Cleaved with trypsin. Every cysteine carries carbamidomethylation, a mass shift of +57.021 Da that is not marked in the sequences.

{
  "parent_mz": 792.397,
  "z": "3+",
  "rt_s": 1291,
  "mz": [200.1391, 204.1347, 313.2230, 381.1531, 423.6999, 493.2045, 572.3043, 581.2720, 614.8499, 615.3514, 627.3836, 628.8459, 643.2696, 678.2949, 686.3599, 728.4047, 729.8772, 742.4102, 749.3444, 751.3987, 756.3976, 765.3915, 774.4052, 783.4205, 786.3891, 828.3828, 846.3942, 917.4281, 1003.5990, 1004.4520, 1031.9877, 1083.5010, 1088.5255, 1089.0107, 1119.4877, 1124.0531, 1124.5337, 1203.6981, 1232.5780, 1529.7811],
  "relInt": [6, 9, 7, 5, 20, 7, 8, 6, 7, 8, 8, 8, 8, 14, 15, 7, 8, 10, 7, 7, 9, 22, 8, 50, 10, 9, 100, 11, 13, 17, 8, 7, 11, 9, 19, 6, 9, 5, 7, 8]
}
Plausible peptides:
#1 KALGTGVDKSGEIDSAPAGTNSDGK: 99%
Mods: none
Theoretical neutral mass: 2374.1612 Da
Share of listed intensity explained: 67%
Cleavages seen: 12 of 24
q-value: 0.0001
Measured neutral mass: 2374.169 Da
Residues the ladder does not order: G4-V7, K9-E12, A18-D23, G24-K25
Annotated peaks: 846.3942 y9 | 765.3915 b16²⁺ | 423.6999 y9²⁺ | 1119.4877 y12 | 1004.4520 y11 | 686.3599 b14²⁺ | 917.4281 y10 | 1088.5255 y23²⁺ | 786.3891 parent-H2O³⁺ | 742.4102 b8 | 828.3828 y9-H2O | 756.3976 b16-H2O²⁺ | 204.1347 y2 | 1529.7811 b16 | 628.8459 b13²⁺ | 1031.9877 y22²⁺ | 729.8772 b15²⁺ | 572.3043 b12²⁺ | 627.3836 b7 | 1232.5780 y13 | 313.2230 b3 | 749.3444 y8 | 1124.0531 y24²⁺ | 200.1391 b2